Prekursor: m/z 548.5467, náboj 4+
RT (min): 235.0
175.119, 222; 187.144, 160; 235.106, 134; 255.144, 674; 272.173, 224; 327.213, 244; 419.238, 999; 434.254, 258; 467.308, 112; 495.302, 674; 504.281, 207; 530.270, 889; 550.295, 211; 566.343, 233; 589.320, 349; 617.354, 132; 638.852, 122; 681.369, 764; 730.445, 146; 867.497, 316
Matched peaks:
m/z 175.119: y1 +R
m/z 504.281: y4 +SIE
m/z 617.354: y5 +L
m/z 730.445: y6 +L
m/z 867.497: y7 +H
m/z 434.254: y7^2+
m/z 589.320: y9^2+ +FY
m/z 638.852: y10^2+ +V
m/z 327.213: b3 +RGL
m/z 495.302: b5 +PA
m/z 566.343: b6 +A
m/z 681.369: b7 +D
m/z 467.308: a5
m/z 235.106: int. FS
Possible identities:
1) RGLPAADFSVFYHLLSIER - 99%
PTMs: none; Chemical formula: C102H155N27O27; Monoisotopic mass: 2190.1586 Da; Precursor mass error: -0.4 ppm; Explained intensity: 55%; Bonds covered: 11 of 18; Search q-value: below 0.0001; From protein: NADH-quinone oxidoreductase subunit C/D (nuoC, Q88FH5); Protein positions: 83-101; Protein's organism: Pseudomonas putida; Measured neutral mass: 2190.158 Da

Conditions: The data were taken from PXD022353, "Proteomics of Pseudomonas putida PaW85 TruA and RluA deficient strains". Taxonomy: Pseudomonas putida KT2440. Protease used: trypsin. Data were collected on LTQ Orbitrap XL.